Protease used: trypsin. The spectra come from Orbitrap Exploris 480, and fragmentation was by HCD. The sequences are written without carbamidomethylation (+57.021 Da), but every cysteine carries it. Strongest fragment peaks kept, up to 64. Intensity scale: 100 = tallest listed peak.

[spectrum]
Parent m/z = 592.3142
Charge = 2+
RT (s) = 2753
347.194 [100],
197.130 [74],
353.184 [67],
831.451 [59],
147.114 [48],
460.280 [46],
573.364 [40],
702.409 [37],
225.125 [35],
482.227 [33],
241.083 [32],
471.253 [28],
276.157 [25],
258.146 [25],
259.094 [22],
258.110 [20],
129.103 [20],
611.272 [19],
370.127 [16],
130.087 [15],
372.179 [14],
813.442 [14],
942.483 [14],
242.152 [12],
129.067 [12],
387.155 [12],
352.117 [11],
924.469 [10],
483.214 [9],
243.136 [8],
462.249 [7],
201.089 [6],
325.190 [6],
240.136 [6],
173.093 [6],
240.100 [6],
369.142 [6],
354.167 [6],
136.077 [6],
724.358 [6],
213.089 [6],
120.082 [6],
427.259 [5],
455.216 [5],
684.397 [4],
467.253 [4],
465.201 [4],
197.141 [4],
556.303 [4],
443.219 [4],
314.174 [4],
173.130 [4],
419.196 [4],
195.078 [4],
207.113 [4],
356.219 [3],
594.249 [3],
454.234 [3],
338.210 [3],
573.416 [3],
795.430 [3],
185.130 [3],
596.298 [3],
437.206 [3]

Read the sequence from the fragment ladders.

The 2+ precursor ion, m/z 592.3142, has neutral mass 1182.614 Da.

Take water plus a proton (19.018) as the start and read the y series from the C-terminus:
y1 147.114: +128.096 = K
y2 276.157: +129.043 = E
y3 347.194: +71.037 = A
y4 460.280: +113.086 = L/I
y5 573.364: +113.084 = L/I
y6 702.409: +129.045 = E
y7 831.451: +129.042 = E
Final y -> MH+: 352.17 = an unread stretch

Here is the b series, read from the N-terminus and starting from a proton (1.007):
b? 225.125: +224.118 = an unread stretch
b? 353.184: +128.059 = Q
b? 482.227: +129.043 = E
b? 611.272: +129.045 = E
b? 724.358: +113.086 = L/I

Together the steps give [224.118 Da]QEELLAEK, with each open stretch written as its mass. L is written for L/I.

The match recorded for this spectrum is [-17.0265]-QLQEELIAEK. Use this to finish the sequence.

224.118: [-17.0265]-QL, 224.116 by calculation
Whole peptide: calculated 1182.613 Da, measured 1182.614.

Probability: 99%
Ions assigned:
ion	m/z
y1-H2O	129.103
y1-NH3	130.087
y1	147.114
int(AE-CO)	173.093
int(IA)	185.130
a2	197.130
int(AE)	201.089
b2-H2O	207.113
b2	225.125
int(QE-H2O)	240.100
int(EE-H2O)	241.083
int(LQ)	242.152
int(EL)	243.136
int(QE)	258.110
y2-H2O	258.146
int(EE)	259.094
y2	276.157
int(IAE)	314.174
a3	325.190
int(ELI-H2O)	338.210
y3	347.194
b3	353.184
int(EEL-H2O)	354.167
int(ELI)	356.219
int(QEE-H2O)	369.142
int(EEL)	372.179
int(QEE)	387.155
int(ELIA)	427.259
a4	454.234
y4	460.280
b4-NH3	465.201
y8-H2O++	471.253
b4	482.227
y5	573.364
b5-NH3	594.249
b5	611.272
y6-H2O	684.397
y6	702.409
b6	724.358
y7-H2O	813.442
y7	831.451
y8-NH3	942.483